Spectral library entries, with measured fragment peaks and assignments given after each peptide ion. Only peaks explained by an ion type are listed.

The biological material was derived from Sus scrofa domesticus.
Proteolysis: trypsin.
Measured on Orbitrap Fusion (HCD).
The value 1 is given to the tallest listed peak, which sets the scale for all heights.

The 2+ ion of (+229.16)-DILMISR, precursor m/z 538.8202
158.092/0.197 (y1-NH3)
175.119/0.687 (y1)
230.170/1.000 (cleaved tag)
245.124/0.239 (y2-NH3)
345.197/0.511 (b1)
358.211/0.095 (y3-NH3)
430.286/0.153 (a2)
458.281/0.418 (b2)
506.275/0.104 (y4)
529.815/0.154 (precursor-H2O²⁺)
571.365/0.936 (b3)
619.360/0.151 (y5)
702.405/0.832 (b4)
732.443/0.526 (y6)
815.488/0.154 (b5)
Probability: 0.99

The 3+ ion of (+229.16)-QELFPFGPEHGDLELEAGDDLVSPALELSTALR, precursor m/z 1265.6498
110.071/0.277 (H immonium)
175.119/0.216 (y1)
230.170/0.477 (cleaved tag)
358.228/0.157 (b1)
487.271/0.354 (b2)
572.361/0.095 (a3)
600.355/0.547 (b3)
660.404/0.105 (y6)
706.365/0.195 (b10²⁺)
719.425/0.118 (a4)
747.422/1.000 (b4)
792.387/0.878 (b12²⁺)
848.929/0.216 (b13²⁺)
913.451/0.604 (b14²⁺)
969.993/0.159 (b15²⁺)
991.542/0.156 (b6)
1034.510/0.143 (b16²⁺)
1048.560/0.197 (b7)
1070.620/0.296 (y10)
1157.647/0.369 (y11)
1274.662/0.101 (b9)
1369.801/0.093 (y13)
Probability: 0.99

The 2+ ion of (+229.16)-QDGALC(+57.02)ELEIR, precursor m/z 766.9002
158.092/0.147 (y1-NH3)
175.119/0.699 (y1)
230.170/1.000 (cleaved tag)
271.177/0.150 (y2-NH3)
288.203/0.802 (y2)
290.081/0.147 (int(C(+57.02)E))
330.234/0.211 (a1)
358.229/0.292 (b1)
403.164/0.095 (int(LC(+57.02)E))
473.255/0.534 (b2)
530.278/0.124 (b3)
530.329/0.223 (y4)
573.318/0.125 (a4)
601.314/0.395 (b4)
686.404/0.087 (a5)
714.397/0.366 (b5)
758.388/0.126 (precursor-NH3²⁺)
819.400/0.090 (y6)
874.428/0.232 (b6)
975.475/0.090 (a7)
1003.470/0.440 (b7)
1060.542/0.611 (y9)
1116.552/0.146 (b8)
1175.570/0.160 (y10)
1245.594/0.199 (b9)
Probability: 0.99